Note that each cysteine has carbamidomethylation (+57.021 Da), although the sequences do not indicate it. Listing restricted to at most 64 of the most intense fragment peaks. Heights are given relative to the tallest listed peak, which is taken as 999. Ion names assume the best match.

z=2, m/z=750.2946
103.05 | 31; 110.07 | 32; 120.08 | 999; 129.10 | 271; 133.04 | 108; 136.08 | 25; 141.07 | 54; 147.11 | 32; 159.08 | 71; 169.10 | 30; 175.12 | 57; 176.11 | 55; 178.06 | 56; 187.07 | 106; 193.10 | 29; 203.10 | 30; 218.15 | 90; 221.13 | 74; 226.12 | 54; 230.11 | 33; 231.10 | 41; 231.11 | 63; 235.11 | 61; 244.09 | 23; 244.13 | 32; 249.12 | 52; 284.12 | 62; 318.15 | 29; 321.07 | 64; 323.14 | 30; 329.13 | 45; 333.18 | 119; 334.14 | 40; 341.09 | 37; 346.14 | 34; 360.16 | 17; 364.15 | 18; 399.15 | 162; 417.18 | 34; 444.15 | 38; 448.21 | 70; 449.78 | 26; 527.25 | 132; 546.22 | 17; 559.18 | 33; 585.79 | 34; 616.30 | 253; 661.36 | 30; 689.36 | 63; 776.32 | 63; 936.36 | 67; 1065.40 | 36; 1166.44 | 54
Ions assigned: y2+ +KA = 218.15, y3+ +D = 333.18, y4+ +D = 448.21, y6+ +PA = 616.30, y7+ +C = 776.32, y8+ +C = 936.36, y9+ +E = 1065.40, y10+ +T = 1166.44, b2+ +AD = 187.07, b3+ +F = 334.14, b4-H2O+ = 417.18, b5-H2O+ = 546.22, a2+ = 159.08, PA internal = 169.10, TE-CO internal = 203.10, FT-CO internal = 221.13, TE internal = 231.10, FT-H2O internal = 231.11, DK internal = 244.13, FT internal = 249.12, PAD internal = 284.12, CC internal = 321.07, CPA internal = 329.13, DFT-H2O internal = 346.14, DFT internal = 364.15, PADD internal = 399.15, CPAD internal = 444.15, PADDK internal = 527.25, F immonium = 120.08, C(cam) immonium = 133.04
Assignment: ADFTECCPADDKA [0.99]
Elemental formula: C60H90N16O25S2
Error: +2.8 ppm
Cleavages seen: 9 of 12
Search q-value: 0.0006
Protein's organism: Equus caballus
Observed mass: 1498.575 Da
Order not fixed by the main ion series: A1-D2, P8-A9, K12-A13

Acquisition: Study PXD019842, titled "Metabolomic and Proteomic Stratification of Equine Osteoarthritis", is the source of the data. The biological source of the sample is Equus caballus. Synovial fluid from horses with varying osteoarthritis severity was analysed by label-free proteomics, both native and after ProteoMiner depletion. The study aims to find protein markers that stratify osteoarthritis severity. Recorded for this sample: material: synovial fluid; extract: native (no depletion). Enzymatic digestion was performed using trypsin. The peptides were measured on Q Exactive.